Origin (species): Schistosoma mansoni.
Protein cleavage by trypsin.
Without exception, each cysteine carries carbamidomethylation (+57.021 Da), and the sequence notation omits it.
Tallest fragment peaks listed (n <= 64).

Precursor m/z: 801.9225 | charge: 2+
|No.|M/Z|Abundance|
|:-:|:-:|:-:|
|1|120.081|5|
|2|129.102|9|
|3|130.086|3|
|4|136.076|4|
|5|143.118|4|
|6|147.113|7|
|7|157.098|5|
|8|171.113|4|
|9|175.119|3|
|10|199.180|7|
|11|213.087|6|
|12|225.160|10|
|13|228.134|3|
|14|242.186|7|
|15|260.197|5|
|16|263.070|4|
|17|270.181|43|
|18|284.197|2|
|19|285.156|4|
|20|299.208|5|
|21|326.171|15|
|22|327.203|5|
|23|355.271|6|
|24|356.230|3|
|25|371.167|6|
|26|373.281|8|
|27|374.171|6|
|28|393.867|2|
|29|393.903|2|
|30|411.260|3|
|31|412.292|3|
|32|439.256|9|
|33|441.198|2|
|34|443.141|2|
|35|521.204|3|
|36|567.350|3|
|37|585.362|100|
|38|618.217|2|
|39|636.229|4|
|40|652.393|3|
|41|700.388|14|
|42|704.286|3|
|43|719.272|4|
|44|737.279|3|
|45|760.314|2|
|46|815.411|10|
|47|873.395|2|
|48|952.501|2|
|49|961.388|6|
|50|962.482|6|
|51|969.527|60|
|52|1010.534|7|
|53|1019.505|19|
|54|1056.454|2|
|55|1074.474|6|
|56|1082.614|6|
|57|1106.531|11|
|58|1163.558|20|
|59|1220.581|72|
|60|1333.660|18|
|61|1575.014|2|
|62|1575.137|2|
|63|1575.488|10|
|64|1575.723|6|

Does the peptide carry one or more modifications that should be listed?
No modification to report.

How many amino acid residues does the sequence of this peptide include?
It contains 16 residues.

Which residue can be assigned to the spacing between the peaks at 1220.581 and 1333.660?
Peak-to-peak difference 113.079; matches leucine or isoleucine (L/I), residue mass 113.084.

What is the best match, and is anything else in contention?
VGIIGGSGFDDPDLLK [very high, 99%]

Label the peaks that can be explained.
* 585.362 = y(5)
* 1220.581 = y(12)
* 270.181 = b(3)
* 1163.558 = y(11)
* 1019.505 = y(9)
* 1333.660 = y(13)
* 326.171 = int PDL
* 700.388 = y(6)
* 1106.531 = y(10)
* 815.411 = y(7)
* 129.102 = a(2)
* 439.256 = int PDLL
* 373.281 = y(3)
* 242.186 = a(3)
* 147.113 = y(1)
* 213.087 = int DP
* 962.482 = y(8)
* 355.271 = y(3)-H2O
* 157.098 = b(2)
* 120.081 = imm. F
* 260.197 = y(2)
* 171.113 = int GI
* 143.118 = int GI-CO
* 228.134 = int IGG
* 130.086 = y(1)-NH3
* 567.350 = y(5)-H2O
* 284.197 = int GII
* 443.141 = int DDPD
* 441.198 = int DPDL

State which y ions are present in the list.
y1, y2, y3, y5, y6, y7, y8, y9, y10, y11, y12 and y13.

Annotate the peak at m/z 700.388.
m/z 700.388 is assigned as y(6), that is, the last 6 residues (DPDLLK), charge 1+.

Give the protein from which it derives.
S-methyl-5'-thioadenosine phosphorylase (G4VP86), residues 6 to 21; the same sequence is also encoded elsewhere (other genes: 1).

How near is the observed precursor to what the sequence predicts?
The calculated value is m/z 801.9223, and the resulting error is +0.2 ppm.